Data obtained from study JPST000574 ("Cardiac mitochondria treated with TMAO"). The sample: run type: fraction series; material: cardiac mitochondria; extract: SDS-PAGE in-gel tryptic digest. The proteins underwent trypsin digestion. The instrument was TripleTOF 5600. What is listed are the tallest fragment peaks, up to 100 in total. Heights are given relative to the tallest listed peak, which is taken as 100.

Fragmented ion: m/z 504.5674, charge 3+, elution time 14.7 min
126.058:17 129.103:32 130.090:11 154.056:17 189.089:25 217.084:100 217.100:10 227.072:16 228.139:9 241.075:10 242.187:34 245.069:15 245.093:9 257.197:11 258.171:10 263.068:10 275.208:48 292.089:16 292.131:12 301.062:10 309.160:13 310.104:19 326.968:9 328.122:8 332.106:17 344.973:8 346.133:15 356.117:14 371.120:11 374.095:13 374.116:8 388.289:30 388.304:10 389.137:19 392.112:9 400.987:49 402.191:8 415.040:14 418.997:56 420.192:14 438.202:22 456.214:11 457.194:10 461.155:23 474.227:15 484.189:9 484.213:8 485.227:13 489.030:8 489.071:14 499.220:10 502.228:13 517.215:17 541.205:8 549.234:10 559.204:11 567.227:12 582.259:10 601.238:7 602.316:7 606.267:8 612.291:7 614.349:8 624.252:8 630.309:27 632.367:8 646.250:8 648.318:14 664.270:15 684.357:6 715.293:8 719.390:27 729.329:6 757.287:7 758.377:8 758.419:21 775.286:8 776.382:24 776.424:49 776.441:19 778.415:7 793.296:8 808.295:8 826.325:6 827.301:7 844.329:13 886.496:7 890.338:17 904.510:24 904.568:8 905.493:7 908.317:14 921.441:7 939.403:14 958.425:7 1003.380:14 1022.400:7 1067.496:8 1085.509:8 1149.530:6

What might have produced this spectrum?
SEEDM(ox)KGSEDLKK (prob. 0.99)

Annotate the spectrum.
129.103: y1-H2O | 189.089: a2 | 217.084: b2 | 257.197: y2-H2O | 275.208: y2 | 388.289: y3 | 392.112: int(EDM(ox)) | 420.192: int(M(ox)KGS) | 461.155: b4 | 614.349: y5-H2O | 632.367: y5 | 648.318: y11++ | 719.390: y6 | 758.419: y7-H2O | 775.286: b7-H2O | 776.424: y7 | 793.296: b7 | 886.496: y8-H2O | 904.510: y8 | 1149.530: y10-NH3